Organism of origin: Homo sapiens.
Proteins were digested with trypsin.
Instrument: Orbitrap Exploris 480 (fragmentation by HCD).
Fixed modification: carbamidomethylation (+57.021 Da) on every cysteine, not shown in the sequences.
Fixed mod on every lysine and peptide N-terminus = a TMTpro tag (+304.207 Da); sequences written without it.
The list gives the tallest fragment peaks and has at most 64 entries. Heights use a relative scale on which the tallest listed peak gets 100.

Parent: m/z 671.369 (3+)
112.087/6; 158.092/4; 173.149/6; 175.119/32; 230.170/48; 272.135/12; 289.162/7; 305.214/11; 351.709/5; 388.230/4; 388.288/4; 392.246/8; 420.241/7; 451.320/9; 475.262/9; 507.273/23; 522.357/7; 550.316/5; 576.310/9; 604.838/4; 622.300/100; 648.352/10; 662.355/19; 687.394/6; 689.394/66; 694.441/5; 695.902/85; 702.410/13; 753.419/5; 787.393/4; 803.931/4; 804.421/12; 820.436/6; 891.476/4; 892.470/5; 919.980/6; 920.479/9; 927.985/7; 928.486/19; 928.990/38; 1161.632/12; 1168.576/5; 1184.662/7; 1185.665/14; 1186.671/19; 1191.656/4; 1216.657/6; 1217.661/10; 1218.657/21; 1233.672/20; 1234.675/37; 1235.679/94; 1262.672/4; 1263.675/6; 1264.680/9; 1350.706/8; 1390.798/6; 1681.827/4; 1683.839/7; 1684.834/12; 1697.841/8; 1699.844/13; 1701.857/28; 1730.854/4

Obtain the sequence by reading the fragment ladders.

The 3+ precursor ion, m/z 671.369, has neutral mass 2011.085 Da.

Stepping through the y ions from the C-terminus, beginning from water plus a proton (19.018):
y1 175.119: +156.101 = R
y2 289.162: +114.043 = N
y3 388.230: +99.068 = V
y4 475.262: +87.032 = S
y5 576.310: +101.048 = T
y6 689.394: +113.084 = L/I
y7 804.421: +115.027 = D
y 1390.798: +586.377 = an unassigned stretch
From the end of the y ladder to the whole peptide (MH+): 621.29 = an unassigned stretch

Starting from a proton (1.007), the b series reads from the N-terminus:
b1 392.246: +391.239 = S with the terminal +304.21
b2 507.273: +115.027 = D
b3 622.300: +115.027 = D

These steps get as far as SDD[586.377 Da]DLTSVNR, leaving the gaps open. Each L may be isoleucine.

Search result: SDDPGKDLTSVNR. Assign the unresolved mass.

586.377 = PGK(+304.21) (calculated 586.376)
Total: 2011.083 Da calculated, 2011.085 Da from the precursor.

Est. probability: 0.99
Peaks accounted for: b3 at 622.300; y10++ at 695.902; y6 at 689.394; y1 at 175.119; b2 at 507.273; b7++ at 662.355; int DPGK at 702.410; y2-NH3 at 272.135; y7 at 804.421; whole tag at 305.214; y5 at 576.310; y4 at 475.262; b1 at 392.246; y2 at 289.162; y10-NH3++ at 687.394; y10 at 1390.798; immonium R-NH3 at 112.087; y11++ at 753.419; y7-NH3 at 787.393; y3 at 388.230; b6-NH3 at 1191.656; y1-NH3 at 158.092; b6++ at 604.838; b10-H2O++ at 803.931